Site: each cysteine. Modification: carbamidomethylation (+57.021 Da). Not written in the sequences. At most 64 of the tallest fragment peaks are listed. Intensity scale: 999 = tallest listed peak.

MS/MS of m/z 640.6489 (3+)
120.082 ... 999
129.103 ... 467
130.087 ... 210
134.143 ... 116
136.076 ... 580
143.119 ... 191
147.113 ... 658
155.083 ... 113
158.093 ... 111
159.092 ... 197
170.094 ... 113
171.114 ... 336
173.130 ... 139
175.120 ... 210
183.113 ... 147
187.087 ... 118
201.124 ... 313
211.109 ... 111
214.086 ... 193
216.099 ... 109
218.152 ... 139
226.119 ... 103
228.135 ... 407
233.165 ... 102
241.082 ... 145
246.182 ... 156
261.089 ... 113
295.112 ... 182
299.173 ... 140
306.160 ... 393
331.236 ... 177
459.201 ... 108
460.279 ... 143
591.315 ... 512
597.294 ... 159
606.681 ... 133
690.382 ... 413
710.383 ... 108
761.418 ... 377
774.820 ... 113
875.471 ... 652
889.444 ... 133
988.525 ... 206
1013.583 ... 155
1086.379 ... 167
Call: VQACTQEEVNAVMELAK - 99%
Elemental formula: C79H134N22O29S2 | Calculated monoisotopic mass: 1918.9128 Da | Precursor error: +6.3 ppm | Matched intensity: 50% | Backbone bonds with an ion: 11 of 16 | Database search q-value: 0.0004 | Observed mass: 1918.925 Da
Interpreted peaks:
y1	147.11
y8	875.47
y5	591.32
y1-H2O	129.10
y6	690.38
b2	228.14
y7	761.42
AV internal	171.11
y2-NH3	201.12
y1-NH3	130.09
AV-CO internal	143.12
y3	331.24
y4	460.28
b3	299.17
y2	218.15
ME internal	261.09
b2-NH3	211.11
b4	459.20

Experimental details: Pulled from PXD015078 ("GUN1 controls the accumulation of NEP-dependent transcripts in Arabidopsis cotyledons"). The biological source of the sample is Arabidopsis thaliana. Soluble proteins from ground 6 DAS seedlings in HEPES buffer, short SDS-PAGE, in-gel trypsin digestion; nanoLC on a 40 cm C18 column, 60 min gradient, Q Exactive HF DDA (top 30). The sample: strain: Col-0; genotype: wild type; material: seedlings (cotyledons); treatment: none (no lincomycin); time: 6 days after sowing; extract: soluble protein fraction. The proteins were cleaved with trypsin.